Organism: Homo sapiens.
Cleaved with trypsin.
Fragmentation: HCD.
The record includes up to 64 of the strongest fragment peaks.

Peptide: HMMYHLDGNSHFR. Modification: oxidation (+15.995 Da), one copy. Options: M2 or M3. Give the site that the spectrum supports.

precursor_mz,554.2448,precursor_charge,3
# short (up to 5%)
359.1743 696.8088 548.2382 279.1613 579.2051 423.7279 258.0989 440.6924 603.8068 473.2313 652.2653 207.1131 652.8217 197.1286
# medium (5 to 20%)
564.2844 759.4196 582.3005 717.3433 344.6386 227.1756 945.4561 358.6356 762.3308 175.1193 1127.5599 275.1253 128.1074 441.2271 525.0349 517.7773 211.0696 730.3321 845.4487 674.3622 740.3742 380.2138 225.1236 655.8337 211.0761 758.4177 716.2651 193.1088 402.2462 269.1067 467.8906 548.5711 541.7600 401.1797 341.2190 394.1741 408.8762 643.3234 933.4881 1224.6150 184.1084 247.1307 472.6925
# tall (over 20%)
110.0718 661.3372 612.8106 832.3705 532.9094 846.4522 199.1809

b2 at 269.1067 and y11^2 at 696.8088: consistent with M3, not with M2. The site is M3: HMM(+15.99)YHLDGNSHFR.

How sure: 0.99
Explained peaks:
175.1193,y1
717.3433,y6
359.1743,y6^2
832.3705,y7
945.4561,y8
473.2313,y8^2
541.7600,y9^2
696.8088,y11^2
762.3308,y12^2
269.1067,b2
579.2051,b4
716.2651,b5
358.6356,b5^2
472.6925,b7^2
730.3321,y12-64^2
652.2653,b5-64
532.9094,precursor-64^3
548.2382,precursor-18^3
548.5711,precursor-17^3
110.0718,imm(H)